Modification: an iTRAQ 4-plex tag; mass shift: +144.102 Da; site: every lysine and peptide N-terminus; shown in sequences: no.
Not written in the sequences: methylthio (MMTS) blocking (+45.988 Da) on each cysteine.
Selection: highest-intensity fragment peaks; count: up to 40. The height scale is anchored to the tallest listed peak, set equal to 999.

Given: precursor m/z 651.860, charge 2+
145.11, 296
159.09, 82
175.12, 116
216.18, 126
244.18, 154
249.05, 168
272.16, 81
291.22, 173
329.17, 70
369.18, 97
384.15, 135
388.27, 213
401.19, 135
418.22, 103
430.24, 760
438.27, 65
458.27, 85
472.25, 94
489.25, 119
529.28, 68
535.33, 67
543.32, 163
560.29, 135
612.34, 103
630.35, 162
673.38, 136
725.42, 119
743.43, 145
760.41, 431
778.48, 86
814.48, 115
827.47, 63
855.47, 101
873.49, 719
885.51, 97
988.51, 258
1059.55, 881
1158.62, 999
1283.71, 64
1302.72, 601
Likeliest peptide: VADISLAAWGR (confident, 99%)
Chemical formula: C56[13C]3H95N16[15N]O16
Source protein: Adenosylhomocysteinase (ahcY, A0A2W1K676)
Position in protein: 13-23
Measured neutral mass: 1301.705 Da
Identified fragments:
ion	m/z
tag ion	145.11
W immonium	159.09
y1	175.12
a1	216.18
b1	244.18
internal SLA	272.16
y3-NH3	401.19
y3	418.22
b3	430.24
y4	489.25
b4	543.32
y5	560.29
b5-H2O	612.34
b5	630.35
y6	673.38
b6-H2O	725.42
y7	760.41
b7	814.48
y8-H2O	855.47
y8	873.49
b8	885.51
y9	988.51
y10	1059.55
prec	1302.72

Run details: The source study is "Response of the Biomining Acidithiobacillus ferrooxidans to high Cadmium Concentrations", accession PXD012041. The sample was sourced from Acidithiobacillus ferrooxidans ATCC 53993. Experimental condition: strain: ATCC 53993; material: cells; itraq mix: control (114), adapted to 100 mM CdSO4 (115), 60 min shock in 75 mM CdSO4 (116). Peptides were produced with trypsin as the protease. What were the spectra measured on? TripleTOF 5600.